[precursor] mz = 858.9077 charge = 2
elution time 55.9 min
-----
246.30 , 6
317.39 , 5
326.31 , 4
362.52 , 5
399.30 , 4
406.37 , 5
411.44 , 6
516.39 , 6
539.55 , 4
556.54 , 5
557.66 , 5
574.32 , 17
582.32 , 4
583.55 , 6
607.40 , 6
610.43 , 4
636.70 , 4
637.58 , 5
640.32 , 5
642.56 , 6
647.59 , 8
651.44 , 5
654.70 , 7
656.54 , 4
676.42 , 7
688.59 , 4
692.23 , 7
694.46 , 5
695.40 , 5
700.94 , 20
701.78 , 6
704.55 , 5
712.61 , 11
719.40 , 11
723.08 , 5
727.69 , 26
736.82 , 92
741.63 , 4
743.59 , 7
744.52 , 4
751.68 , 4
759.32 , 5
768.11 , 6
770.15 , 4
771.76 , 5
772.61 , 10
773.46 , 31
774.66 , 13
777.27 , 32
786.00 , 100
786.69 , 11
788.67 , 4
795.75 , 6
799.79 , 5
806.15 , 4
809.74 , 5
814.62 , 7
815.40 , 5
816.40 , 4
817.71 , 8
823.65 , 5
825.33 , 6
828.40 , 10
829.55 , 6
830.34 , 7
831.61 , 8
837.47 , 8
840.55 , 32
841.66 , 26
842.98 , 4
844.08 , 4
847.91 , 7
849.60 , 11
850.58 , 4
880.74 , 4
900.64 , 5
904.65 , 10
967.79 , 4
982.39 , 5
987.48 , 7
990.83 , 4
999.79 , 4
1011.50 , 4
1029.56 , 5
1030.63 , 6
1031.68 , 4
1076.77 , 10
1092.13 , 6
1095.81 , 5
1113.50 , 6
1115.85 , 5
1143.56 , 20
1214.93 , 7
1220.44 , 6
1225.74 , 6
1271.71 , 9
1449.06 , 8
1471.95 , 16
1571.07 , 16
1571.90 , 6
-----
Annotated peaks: 246.30 (y2), 317.39 (y3), 688.59 (y6), 1143.56 (y10), 411.44 (b4), 574.32 (b5), 772.61 (b7), 900.64 (b8), 1271.71 (b11), 700.94 (b12^2+), 1471.95 (b13), 736.82 (b13^2+), 1571.07 (b14), 786.00 (b14^2+), 556.54 (b5-H2O), 727.69 (b13-H2O^2+), 777.27 (b14-H2O^2+), 1571.90 (b14 isotope)
Best hit: HSSVYPTQEELEAVQ - firm
Modified residues: none | Molecular formula: C74H113N19O28 | Calculated mass: 1715.8002 Da | Mass error: +0.4 ppm | Intensity explained: 42% | Protein match: Interleukin enhancer-binding factor 3 (ILF3, Q12906) | Measured neutral mass: 1715.801 Da | Specificity: one end was not made by the enzyme | Order not shown by the fragments: H1-V4, P6-T7, E10-L11

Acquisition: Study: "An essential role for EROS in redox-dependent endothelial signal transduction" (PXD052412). Origin (species): Homo sapiens. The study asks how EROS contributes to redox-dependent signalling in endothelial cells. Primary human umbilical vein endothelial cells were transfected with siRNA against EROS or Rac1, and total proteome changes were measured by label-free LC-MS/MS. Digestion was done with trypsin. Spectra were acquired by CID fragmentation; the instrument was LTQ Orbitrap Elite. Fragments were measured at unit resolution, so match them within 0.5 m/z.